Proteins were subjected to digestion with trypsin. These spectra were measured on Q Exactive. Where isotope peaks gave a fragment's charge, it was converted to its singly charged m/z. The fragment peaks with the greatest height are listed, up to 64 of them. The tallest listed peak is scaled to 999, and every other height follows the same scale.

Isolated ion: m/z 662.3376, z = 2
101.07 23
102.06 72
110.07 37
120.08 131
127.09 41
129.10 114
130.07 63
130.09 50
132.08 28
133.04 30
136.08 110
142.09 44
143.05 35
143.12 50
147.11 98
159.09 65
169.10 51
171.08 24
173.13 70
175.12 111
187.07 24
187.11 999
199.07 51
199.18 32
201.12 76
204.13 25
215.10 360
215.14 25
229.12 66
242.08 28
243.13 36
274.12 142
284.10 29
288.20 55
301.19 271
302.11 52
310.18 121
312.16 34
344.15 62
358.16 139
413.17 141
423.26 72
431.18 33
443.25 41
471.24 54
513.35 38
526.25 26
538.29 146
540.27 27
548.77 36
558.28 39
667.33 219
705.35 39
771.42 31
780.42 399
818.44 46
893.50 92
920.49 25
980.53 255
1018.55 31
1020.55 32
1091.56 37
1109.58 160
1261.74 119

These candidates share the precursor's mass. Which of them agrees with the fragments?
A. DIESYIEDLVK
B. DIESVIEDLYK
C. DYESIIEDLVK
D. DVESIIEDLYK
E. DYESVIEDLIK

D, which is DVESIIEDLYK. The counts of b and y ions that match are 3 for A, 8 for B, 1 for C, 12 for D and 1 for E.

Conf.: confident, 99%
Explained peaks: [(147.11, "y1"), (310.18, "y2"), (423.26, "y3"), (538.29, "y4"), (667.33, "y5"), (780.42, "y6"), (893.50, "y7"), (980.53, "y8"), (1109.58, "y9"), (215.10, "b2"), (344.15, "b3"), (431.18, "b4"), (129.10, "y1-H2O"), (130.09, "y1-NH3"), (1091.56, "y9-H2O"), (413.17, "b4-H2O"), (526.25, "b5-H2O"), (187.11, "a2"), (173.13, "internal-SI-CO"), (201.12, "internal-SI"), (215.14, "internal-IE-CO"), (229.12, "internal-VE"), (243.13, "internal-IE"), (358.16, "internal-IED"), (443.25, "internal-ESII"), (471.24, "internal-IIED"), (102.06, "immonium E"), (136.08, "immonium Y")]